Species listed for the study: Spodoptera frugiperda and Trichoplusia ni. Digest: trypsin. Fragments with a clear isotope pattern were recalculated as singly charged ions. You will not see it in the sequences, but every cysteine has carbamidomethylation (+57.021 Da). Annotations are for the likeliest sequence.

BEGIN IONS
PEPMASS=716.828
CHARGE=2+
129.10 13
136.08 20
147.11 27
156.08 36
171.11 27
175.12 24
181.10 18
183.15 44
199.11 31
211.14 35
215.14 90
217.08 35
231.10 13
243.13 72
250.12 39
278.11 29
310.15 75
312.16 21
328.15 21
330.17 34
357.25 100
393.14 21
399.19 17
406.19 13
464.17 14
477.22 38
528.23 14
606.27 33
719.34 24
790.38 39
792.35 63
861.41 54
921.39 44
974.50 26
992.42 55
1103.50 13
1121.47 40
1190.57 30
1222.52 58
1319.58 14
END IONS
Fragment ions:
  175.12 y1
  406.19 y3
  477.22 y4
  606.27 y5
  792.35 y6
  921.39 y7
  992.42 y8
  1121.47 y9
  1222.52 y10
  1319.58 y11
  211.14 b2
  183.15 a2
  328.15 int. PTE
  399.19 int. PTEA
  528.23 int. PTEAE
Interpretation: LPTEAEWEAACR [99%]
Modifications: only the fixed ones | Molecular formula: C61H93N17O21S | Monoisotopic mass: 1431.6453 Da | Matched intensity: 36% | Bond coverage: 10 of 11 | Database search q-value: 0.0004 | Neutral mass: 1431.641 Da